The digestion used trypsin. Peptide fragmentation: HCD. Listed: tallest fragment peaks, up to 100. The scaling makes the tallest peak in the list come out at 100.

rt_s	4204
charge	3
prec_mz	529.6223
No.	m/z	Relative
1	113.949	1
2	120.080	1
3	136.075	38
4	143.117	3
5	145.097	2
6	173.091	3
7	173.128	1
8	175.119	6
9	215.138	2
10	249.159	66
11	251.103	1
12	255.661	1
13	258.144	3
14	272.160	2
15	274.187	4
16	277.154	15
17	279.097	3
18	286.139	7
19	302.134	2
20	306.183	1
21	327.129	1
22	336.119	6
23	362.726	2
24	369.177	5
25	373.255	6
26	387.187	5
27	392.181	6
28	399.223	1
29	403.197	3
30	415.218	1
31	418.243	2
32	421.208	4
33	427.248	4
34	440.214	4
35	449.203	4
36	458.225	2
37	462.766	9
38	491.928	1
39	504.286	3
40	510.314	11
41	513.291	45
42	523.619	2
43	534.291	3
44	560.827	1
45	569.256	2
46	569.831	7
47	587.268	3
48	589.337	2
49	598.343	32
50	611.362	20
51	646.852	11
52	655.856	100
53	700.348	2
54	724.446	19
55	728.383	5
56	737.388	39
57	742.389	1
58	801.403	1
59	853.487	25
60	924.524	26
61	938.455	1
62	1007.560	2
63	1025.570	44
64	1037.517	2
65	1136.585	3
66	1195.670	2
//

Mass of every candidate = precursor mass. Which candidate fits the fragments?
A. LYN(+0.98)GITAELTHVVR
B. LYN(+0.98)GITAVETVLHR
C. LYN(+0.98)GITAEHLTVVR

The peptide is LYN(+0.98)GITAELTHVVR (A).

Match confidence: 0.99
Marked peaks: y12++ (655.86), a2 (249.16), y9++ (513.29), y9 (1025.57), y13++ (737.39), immonium Y (136.08), y11++ (598.34), y8 (924.52), y7 (853.49), y5 (611.36), y6 (724.45), b2 (277.15), y4 (510.31), y12-H2O++ (646.85), y8++ (462.77), y10++ (569.83), internal N(+0.98)GI (286.14), y1 (175.12), b3 (392.18), internal YN(+0.98)G (336.12), y3 (373.26), internal N(+0.98)GIT (387.19), y13-H2O++ (728.38), a4 (421.21), y2 (274.19), b4 (449.20), y7++ (427.25), y9-H2O++ (504.29), internal YN(+0.98) (279.10), internal TA (173.09), internal TAE (302.13), y11-H2O++ (589.34), p-H2O+++ (523.62), y9-H2O (1007.56), y7-H2O++ (418.24), y6++ (362.73), internal GIT (272.16), internal TA-CO (145.10), y11 (1195.67), internal IT (215.14), y13+++ (491.93), y4++ (255.66), y5++ (306.18), y10-H2O++ (560.83), internal ITAE (415.22), internal YN(+0.98)-CO (251.10)